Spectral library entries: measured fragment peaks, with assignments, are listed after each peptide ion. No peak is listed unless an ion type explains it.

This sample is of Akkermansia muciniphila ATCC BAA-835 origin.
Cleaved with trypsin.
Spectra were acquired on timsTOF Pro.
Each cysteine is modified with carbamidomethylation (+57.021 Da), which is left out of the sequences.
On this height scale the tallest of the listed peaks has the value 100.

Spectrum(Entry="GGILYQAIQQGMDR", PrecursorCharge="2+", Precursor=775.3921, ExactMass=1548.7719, x=[228.136, 290.146, 313.224, 341.213, 421.184, 476.248, 476.285, 478.205, 504.279, 514.747, 523.758, 604.340, 606.264, 632.340, 661.827, 686.346, 703.376, 717.297, 734.323, 788.468, 799.438, 816.458, 847.404, 918.441, 944.513, 1046.500, 1209.570], height=[20, 12, 7, 57, 10, 16, 30, 52, 50, 8, 5, 6, 57, 38, 11, 8, 55, 10, 100, 10, 11, 29, 56, 73, 11, 55, 32], assignment=["b3", "y2", "a4", "b4", "y3", "int LYQA", "a5", "y4", "b5", "y9-H2O(2+)", "y9(2+)", "a6", "y5", "b6", "y11(2+)", "b7-NH3", "b7", "y6-NH3", "y6", "a8", "b8-NH3", "b8", "y7", "y8", "b9", "y9", "y10"])
Probability: 0.99

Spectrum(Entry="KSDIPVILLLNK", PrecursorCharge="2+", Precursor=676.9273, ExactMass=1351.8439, x=[331.162, 374.242, 416.249, 427.223, 444.244, 600.404, 713.493, 753.450, 866.534, 909.611, 979.620, 1022.689, 1352.848], height=[3, 1, 3, 1, 4, 1, 1, 2, 2, 7, 2, 1, 100], assignment=["b3", "y3", "a4", "b4-NH3", "b4", "y5", "y6", "b7", "b8", "y8", "b9", "y9", "precursor"])
Probability: 0.99